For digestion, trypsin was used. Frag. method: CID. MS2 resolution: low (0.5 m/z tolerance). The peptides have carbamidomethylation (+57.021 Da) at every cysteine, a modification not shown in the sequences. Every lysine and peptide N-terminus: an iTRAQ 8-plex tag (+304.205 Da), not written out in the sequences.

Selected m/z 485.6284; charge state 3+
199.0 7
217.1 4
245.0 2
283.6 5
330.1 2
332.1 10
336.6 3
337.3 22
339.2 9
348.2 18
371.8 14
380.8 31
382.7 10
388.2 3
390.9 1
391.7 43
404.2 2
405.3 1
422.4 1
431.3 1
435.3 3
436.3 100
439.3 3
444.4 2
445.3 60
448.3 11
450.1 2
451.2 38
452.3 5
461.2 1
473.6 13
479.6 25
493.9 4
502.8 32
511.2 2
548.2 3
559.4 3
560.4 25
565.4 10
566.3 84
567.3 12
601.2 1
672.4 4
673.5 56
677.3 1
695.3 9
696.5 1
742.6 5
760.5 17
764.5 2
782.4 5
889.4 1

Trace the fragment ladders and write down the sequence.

The precursor at m/z 485.6284, charge 3+, has a neutral mass of 1453.863 Da.

y ions, from the C-terminus, starting at water plus a proton (19.018):
y1 451.2: +432.2 = K(+304.21)
y2 566.3: +115.1 = D
y3 695.3: +129.0 = E
y4 782.4: +87.1 = S
Beyond the last y ion, up to the whole peptide (MH+): 672.5 = an open gap

Series: b; read from: N-terminus; start: a proton (1.007):
b1 404.2: +403.2 = V with the terminal +304.21
b? 560.4: +156.2 = a gap that fits R, or G + V (order open)
b? 673.5: +113.1 = L/I
b? 760.5: +87.0 = S
Last b ion to MH+ minus water: 676.4 = an open gap

Sequence with mass gaps: V[156.2 Da]LSEDK. Each L may be isoleucine.

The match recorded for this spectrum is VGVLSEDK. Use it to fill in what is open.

Gap 156.2 -> GV (156.090)
Its calculated mass is 1453.860 Da, and the precursor gives 1453.863.

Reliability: almost certain, 99%
Explained peaks: 283.6 is y2²⁺, 337.3 is b4²⁺, 348.2 is y3²⁺, 371.8 is b5-H2O²⁺, 380.8 is b5²⁺, 382.7 is y4-H2O²⁺, 391.7 is y4²⁺, 404.2 is b1, 436.3 is b6-H2O²⁺, 439.3 is y5-H2O²⁺, 445.3 is b6²⁺, 448.3 is y5²⁺, 451.2 is y1, 452.3 is y1 M+1, 479.6 is prec-H2O³⁺, 493.9 is b7-H2O²⁺, 502.8 is b7²⁺, 548.2 is y2-H2O, 560.4 is b3, 566.3 is y2, 567.3 is y2 M+1, 673.5 is b4, 695.3 is y3, 696.5 is y3 M+1, 760.5 is b5, 782.4 is y4